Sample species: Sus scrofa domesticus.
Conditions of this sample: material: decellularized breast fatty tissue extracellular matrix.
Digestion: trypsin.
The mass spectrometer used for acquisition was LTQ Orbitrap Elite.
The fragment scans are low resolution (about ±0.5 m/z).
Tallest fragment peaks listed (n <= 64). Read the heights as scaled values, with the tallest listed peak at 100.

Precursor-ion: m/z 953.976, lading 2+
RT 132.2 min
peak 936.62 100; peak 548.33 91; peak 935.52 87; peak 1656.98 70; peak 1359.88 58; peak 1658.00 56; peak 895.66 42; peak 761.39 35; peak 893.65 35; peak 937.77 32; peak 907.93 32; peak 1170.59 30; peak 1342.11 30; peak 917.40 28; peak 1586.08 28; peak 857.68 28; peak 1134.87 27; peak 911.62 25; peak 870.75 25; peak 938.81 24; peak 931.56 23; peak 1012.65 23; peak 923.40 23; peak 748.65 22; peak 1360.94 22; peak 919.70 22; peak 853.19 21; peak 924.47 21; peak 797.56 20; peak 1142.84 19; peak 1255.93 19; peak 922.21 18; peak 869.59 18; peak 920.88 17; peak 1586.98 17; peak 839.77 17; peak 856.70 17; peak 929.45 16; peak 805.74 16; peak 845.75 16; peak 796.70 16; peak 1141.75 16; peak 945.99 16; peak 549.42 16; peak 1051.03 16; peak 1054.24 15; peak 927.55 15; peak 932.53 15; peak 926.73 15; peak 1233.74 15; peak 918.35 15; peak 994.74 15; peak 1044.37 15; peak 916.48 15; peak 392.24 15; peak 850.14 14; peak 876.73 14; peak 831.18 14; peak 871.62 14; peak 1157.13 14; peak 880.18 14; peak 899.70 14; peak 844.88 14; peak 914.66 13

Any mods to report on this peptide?
Nope.

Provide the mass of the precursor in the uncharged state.
The expression (m/z − 1.00728) × 2 evaluates to 1905.937 Da.

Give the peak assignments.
[(548.33, "y4"), (748.65, "y6 +TV"), (895.66, "y7 +F"), (994.74, "y8 +V"), (1255.93, "y10 +NF"), (1656.98, "y14"), (1012.65, "b9"), (1359.88, "b12 +FTV"), (1141.75, "y9 or b10-H2O"), (1586.08, "y13 or b14"), (549.42, "y4 iso1"), (1360.94, "b12 iso1"), (1658.00, "y14 iso1")]

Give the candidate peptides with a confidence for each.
{"HIATNDNFVFTVPEFR": "confident, 99%"}

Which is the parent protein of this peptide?
Collagen alpha-3(VI) chain (COL6A3, A0A8D0XST9), residues 390 to 405; number of other genes with the same peptide: 40.

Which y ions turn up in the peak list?
y4, y6, y7, y8, y10 and y14.

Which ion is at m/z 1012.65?
The peak at m/z 1012.65 is assigned to b9, which represents the first 9 residues (HIATNDNFV), charge 1+.